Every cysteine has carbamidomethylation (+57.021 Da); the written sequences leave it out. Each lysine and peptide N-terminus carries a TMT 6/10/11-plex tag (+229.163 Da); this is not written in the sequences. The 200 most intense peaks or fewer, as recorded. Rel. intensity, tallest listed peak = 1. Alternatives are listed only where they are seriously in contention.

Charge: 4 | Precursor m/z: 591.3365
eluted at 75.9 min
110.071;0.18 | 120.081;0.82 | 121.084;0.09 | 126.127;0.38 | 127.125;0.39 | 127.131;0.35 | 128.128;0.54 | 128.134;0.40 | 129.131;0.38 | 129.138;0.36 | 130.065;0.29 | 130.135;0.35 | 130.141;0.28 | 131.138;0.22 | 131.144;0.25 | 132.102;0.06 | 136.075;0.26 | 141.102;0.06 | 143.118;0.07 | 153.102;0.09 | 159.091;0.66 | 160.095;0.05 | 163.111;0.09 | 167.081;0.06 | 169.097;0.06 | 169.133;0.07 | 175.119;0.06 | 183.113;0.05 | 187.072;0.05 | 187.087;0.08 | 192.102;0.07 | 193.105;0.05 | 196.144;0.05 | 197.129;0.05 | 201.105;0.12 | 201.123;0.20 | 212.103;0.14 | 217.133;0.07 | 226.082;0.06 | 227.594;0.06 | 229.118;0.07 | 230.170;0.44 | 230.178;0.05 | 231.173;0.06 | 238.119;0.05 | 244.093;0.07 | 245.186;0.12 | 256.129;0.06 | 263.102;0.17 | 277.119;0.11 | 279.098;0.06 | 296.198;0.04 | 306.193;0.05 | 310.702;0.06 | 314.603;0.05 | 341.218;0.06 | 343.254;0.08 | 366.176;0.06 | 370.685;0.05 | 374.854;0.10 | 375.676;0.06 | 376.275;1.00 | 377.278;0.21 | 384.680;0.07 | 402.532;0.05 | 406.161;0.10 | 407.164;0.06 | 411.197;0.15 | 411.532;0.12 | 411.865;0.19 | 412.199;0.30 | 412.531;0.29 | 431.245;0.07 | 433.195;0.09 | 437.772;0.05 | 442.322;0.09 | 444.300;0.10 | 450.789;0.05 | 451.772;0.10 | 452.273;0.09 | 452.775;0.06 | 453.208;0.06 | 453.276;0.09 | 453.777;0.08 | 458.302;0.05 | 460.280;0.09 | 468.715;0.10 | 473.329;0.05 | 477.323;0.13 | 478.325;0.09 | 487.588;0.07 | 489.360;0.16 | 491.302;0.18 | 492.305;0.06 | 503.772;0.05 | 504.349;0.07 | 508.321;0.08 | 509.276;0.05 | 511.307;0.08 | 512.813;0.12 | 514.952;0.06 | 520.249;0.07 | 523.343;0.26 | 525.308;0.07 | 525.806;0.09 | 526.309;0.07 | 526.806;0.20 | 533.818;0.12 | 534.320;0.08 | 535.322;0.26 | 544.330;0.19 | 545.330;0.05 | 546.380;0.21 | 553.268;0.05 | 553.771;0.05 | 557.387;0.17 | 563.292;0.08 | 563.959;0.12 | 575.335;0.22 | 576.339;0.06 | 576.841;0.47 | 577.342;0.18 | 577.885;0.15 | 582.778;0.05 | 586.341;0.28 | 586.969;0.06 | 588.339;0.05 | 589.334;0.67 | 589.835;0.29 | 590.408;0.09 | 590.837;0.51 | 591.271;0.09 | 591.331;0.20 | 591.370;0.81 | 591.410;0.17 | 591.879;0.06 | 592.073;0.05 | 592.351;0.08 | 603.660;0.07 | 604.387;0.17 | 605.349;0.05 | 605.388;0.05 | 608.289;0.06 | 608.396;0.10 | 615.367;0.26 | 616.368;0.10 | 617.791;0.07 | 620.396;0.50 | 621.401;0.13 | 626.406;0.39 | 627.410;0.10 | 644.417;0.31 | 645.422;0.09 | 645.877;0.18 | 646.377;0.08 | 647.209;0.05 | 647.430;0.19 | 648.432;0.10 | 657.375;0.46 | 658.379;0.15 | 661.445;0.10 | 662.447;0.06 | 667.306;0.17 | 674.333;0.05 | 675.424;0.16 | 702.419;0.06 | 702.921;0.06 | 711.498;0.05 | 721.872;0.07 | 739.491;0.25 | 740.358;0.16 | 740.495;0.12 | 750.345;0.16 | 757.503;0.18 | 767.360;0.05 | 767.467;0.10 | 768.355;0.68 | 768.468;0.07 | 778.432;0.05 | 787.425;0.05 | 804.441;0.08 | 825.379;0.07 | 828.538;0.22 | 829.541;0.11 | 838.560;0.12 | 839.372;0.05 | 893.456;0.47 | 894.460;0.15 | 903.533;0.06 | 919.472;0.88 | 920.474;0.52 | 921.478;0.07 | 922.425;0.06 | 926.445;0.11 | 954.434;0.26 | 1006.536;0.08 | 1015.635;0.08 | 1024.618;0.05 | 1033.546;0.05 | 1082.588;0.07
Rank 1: TLISLAPGSPNPSMFPFK
How sure: very high, 99%
Matched intensity: 31%; Bonds covered: 10 of 17; Protein: Kynurenine/alpha-aminoadipate aminotransferase, mitochondrial (Aadat, Q9WVM8); Species: Mus musculus; Observed mass: 2361.317 Da; Order not fixed by the main ion series: T1-L2, P7-N11, P12-M14
Fragment annotation: 376.275 -> y1 | 523.343 -> y2 | 620.396 -> y3 | 310.702 -> y3++ | 767.467 -> y4 | 1082.588 -> y7 | 444.300 -> b2 | 557.387 -> b3 | 644.417 -> b4 | 757.503 -> b5 | 828.538 -> b6 | 626.406 -> b4-H2O | 739.491 -> b5-H2O | 453.208 -> PGSPN internal | 120.081 -> Imm-F | 230.170 -> intact tag | 126.127 -> tag reporter | 127.125 -> tag reporter | 127.131 -> tag reporter | 128.128 -> tag reporter | 128.134 -> tag reporter | 129.131 -> tag reporter | 129.138 -> tag reporter | 130.135 -> tag reporter | 130.141 -> tag reporter | 131.138 -> tag reporter | 131.144 -> tag reporter | 121.084 -> Imm-F isotope | 231.173 -> intact tag isotope | 377.278 -> y1 isotope | 621.401 -> y3 isotope | 627.410 -> b4-H2O isotope | 645.422 -> b4 isotope | 740.495 -> b5-H2O isotope | 768.468 -> y4 isotope | 829.541 -> b6 isotope

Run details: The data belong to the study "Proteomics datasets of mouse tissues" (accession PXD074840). This sample is of Mus musculus origin. Sample conditions: strain: C57BL/6N; sex: male and female mixed in TMT set. Digest: trypsin. Mass spectrometer Orbitrap Exploris 240, fragmentation HCD.